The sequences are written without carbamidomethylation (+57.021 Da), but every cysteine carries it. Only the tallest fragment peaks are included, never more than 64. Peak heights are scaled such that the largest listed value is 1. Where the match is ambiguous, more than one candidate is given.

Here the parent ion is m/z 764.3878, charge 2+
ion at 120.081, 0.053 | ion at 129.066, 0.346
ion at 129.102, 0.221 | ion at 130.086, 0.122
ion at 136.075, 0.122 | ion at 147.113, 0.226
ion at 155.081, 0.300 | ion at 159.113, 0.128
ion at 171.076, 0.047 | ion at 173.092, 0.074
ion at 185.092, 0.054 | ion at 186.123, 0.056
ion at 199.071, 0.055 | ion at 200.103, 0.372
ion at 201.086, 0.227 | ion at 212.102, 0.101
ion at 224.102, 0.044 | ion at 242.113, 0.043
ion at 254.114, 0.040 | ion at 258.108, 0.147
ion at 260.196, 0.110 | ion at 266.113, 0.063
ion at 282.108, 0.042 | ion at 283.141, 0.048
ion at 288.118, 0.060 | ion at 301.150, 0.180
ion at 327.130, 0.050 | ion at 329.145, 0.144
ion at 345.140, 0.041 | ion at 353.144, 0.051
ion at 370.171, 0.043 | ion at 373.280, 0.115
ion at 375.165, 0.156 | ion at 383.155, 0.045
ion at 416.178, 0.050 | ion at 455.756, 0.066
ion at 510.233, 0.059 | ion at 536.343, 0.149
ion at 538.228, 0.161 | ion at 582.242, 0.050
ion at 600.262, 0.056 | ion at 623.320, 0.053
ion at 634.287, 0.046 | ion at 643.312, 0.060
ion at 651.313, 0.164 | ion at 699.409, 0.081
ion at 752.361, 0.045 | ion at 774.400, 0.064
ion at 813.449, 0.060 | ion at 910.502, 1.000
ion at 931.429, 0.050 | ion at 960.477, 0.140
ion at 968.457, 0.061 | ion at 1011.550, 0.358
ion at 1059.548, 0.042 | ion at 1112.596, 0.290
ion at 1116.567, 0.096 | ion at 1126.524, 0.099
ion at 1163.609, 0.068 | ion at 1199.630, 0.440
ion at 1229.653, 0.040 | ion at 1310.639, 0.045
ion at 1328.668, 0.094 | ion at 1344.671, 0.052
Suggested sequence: AGAESTTPNYYLLK (0.99)
Modifications: none
Elemental formula: C69H106N16O23
Theoretical neutral mass: 1526.7617 Da
Precursor neutral mass: 1526.761 Da
Order not fixed by the main ion series: A1-G2
Fragment matches: y1 +K 147.113; y2 +L 260.196; y3 +L 373.280; y4 +Y 536.343; y5 +Y 699.409; y6 +N 813.449; y7 +P 910.502; y7++ 455.756; y8 +T 1011.550; y9 +T 1112.596; y10 +S 1199.630; y11 +E 1328.668; b2 +AG 129.066; b3 +A 200.103; b4 +E 329.145; b5 +S 416.178; y1-H2O 129.102; y1-NH3 130.086; b7-H2O 600.262; a4 301.150; int(AE-CO) 173.092; int(AE) 201.086; int(PN) 212.102; int(GAE) 258.108; int(AES) 288.118; int(GAES) 345.140; int(PNY) 375.165; int(PNYY) 538.228; int(PNYYL) 651.313; immonium Y 136.075

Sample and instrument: Protein digestion was performed with trypsin. The mass spectrometer used was Q Exactive HF, with HCD as the fragmentation method.